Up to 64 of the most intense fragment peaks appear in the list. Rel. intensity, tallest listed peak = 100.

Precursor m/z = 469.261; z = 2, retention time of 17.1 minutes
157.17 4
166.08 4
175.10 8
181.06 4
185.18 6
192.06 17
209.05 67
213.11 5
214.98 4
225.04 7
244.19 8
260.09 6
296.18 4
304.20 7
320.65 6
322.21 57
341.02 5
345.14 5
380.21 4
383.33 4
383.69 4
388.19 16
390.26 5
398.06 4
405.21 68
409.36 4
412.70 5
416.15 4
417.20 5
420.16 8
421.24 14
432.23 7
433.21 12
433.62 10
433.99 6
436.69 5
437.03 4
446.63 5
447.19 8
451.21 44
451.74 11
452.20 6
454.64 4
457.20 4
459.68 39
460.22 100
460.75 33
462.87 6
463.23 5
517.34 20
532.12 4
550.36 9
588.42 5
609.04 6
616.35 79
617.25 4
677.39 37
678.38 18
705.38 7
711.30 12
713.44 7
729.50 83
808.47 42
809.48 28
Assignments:
y1: 175.10
y3: 388.19
y4: 517.34
y5: 616.35
y6: 729.50
y7(2+): 433.62
b2: 209.05
b3: 322.21
b4: 421.24
b5: 550.36
y1-H2O: 157.17
y6-H2O: 711.30
b2-NH3: 192.06
b3-H2O: 304.20
a2: 181.06
parent-H2O(2+): 460.22
y5+i: 617.25
Best match: AHIVEVNR (99%)
Cleavages seen: 6 of 7 | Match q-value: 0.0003 | Protein match: FAD-binding PCMH-type domain-containing protein (AB1Y20_008500, A0AB34ITA4) | Location: 323-330 | Protein's organism: Prymnesium parvum | Precursor neutral mass: 936.507 Da

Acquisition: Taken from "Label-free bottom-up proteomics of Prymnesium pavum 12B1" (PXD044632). Derived from Prymnesium parvum. Sample details: strain: 12B1; material: lyophilized cell pellet; extract: tryptic peptides (urea/SDS lysate). The protein sample was treated with trypsin for digestion. Instrument: Orbitrap Fusion; fragmentation: CID. Fragment m/z values are accurate only to about 0.5.